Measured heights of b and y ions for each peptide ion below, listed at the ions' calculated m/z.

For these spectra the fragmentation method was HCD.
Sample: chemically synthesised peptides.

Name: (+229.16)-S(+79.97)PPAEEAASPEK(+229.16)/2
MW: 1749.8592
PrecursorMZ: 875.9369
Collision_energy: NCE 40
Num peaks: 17
376.276 60 y1
397.169 69 b1
505.318 5 y2
602.371 100 y3
629.330 2 y10^2+
662.311 2 b4
677.856 23 y11^2+
689.403 49 y4
760.440 22 y5
791.354 2 b5
831.477 21 y6
920.396 2 b6
960.520 10 y7
1089.562 5 y8
1160.600 5 y9
1257.652 13 y10
1354.705 18 y11

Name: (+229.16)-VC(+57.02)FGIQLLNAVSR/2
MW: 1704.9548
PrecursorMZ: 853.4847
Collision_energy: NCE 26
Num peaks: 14
175.119 94 y1
262.151 13 y2
329.239 100 b1
361.219 6 y3
432.257 11 y4
489.269 49 b2
546.299 16 y5
609.354 6 y11^2+
636.338 26 b3
659.383 13 y6
689.369 3 y12^2+
693.359 29 b4
772.468 18 y7
806.443 34 b5

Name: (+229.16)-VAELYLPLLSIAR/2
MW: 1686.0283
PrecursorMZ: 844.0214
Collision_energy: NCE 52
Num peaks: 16
175.119 46 y1
246.156 11 y2
329.239 52 b1
359.240 4 y3
385.250 2 y7^2+
400.276 39 b2
446.272 5 y4
529.318 100 b3
559.356 3 y5
642.402 60 b4
672.440 1 y6
769.493 5 y7
805.466 32 b5
882.577 1 y8
918.550 7 b6
1158.724 1 y10

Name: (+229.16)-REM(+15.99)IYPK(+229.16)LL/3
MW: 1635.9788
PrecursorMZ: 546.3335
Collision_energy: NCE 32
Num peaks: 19
132.102 9 y1
193.639 4 b1^2+
245.186 11 y2
258.161 12 b2^2+
331.678 15 b3^2+
350.252 22 y4^2+
386.271 7 b1
388.220 15 b4^2+
431.784 9 y5^2+
469.752 51 b5^2+
515.314 4 b2
518.278 4 b6^2+
602.444 12 y3
696.907 5 b7^2+
699.497 100 y4
775.433 2 b4
862.560 14 y5
938.497 5 b5
975.644 4 y6

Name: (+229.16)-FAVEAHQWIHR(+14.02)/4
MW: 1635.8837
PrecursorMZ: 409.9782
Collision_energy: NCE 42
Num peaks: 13
163.600 3 y2^2+
189.135 45 y1
326.194 30 y2
377.239 100 b1
439.278 12 y3
442.745 1 b6^2+
445.741 2 y6^2+
448.276 71 b2
547.344 12 b3
625.357 13 y4
676.387 9 b4
747.424 6 b5
753.415 10 y5

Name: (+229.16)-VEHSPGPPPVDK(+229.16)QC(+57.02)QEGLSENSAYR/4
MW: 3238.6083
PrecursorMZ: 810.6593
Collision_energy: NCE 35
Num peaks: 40
175.119 21 y1
298.174 66 b3^2+
329.239 25 b1
338.182 5 y2
341.690 87 b4^2+
390.216 13 b5^2+
409.219 16 y3
418.727 84 b6^2+
458.281 98 b2
467.253 13 b7^2+
496.251 7 y4
515.780 6 b8^2+
595.340 72 b3
610.294 20 y5
682.372 96 b4
737.362 5 y17^3+
739.337 8 y6
769.713 34 y18^3+
779.425 5 b5
802.064 21 y19^3+
821.071 2 y20^3+
826.369 24 y7
836.446 41 b6
939.453 7 y8
949.965 54 y14^2+
996.474 37 y9
1007.479 20 y15^2+
1022.506 2 b24^3+
1057.013 10 y16^2+
1105.539 88 y17^2+
1125.517 19 y10
1154.065 100 y18^2+
1202.592 15 y19^2+
1231.103 12 y20^2+
1253.576 10 y11
1279.629 5 y21^2+
1341.700 2 b11
1413.606 15 y12
1541.665 8 y13
1898.923 5 y14

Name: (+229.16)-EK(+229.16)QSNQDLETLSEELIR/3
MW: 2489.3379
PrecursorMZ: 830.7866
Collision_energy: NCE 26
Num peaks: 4
644.849 100 b7^2+
701.391 33 b8^2+
765.912 33 b9^2+
816.436 33 b10^2+

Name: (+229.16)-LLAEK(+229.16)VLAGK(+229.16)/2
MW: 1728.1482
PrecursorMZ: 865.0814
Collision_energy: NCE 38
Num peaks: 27
343.254 100 b1
376.276 35 y1
433.297 72 y2
456.338 70 b2
504.334 64 y3
507.342 10 b5^2+
527.375 38 b3
537.376 28 y6^2+
556.876 14 b6^2+
601.897 12 y7^2+
613.418 17 b7^2+
617.418 54 y4
637.416 20 y8^2+
648.936 12 b8^2+
656.418 37 b4
677.447 5 b9^2+
693.958 30 y9^2+
716.487 36 y5
1013.676 45 b5
1073.745 17 y6
1112.744 35 b6
1202.787 14 y7
1225.828 28 b7
1273.824 24 y8
1296.865 20 b8
1353.887 7 b9
1386.908 17 y9

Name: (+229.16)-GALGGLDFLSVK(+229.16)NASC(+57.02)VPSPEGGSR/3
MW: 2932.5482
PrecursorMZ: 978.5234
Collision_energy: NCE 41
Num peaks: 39
120.081 18 imm(F)
175.119 25 y1
262.151 3 y2
287.192 28 b1
319.172 4 y3
358.229 55 b2
376.194 55 y4
471.313 32 b3
505.237 3 y5
528.334 19 b4
585.356 31 b5
602.289 23 y6
689.321 8 y7
698.440 16 b6
786.374 71 y8
808.992 14 b12^2+
813.467 100 b7
837.925 8 y14^2+
866.014 15 b13^2+
885.442 14 y9
901.532 7 b14^2+
930.975 6 y16^2+
945.048 8 b15^2+
960.535 30 b8
987.517 4 y17^2+
1025.064 9 b16^2+
1061.052 9 y18^2+
1073.619 15 b9
1074.598 9 b17^2+
1118.565 1 y19^2+
1132.505 15 y11
1160.651 13 b10
1203.542 14 y12
1232.129 1 y22^2+
1259.720 5 b11
1317.585 17 y13
1380.226 3 b24^2+
1674.843 5 y14
1860.943 2 y16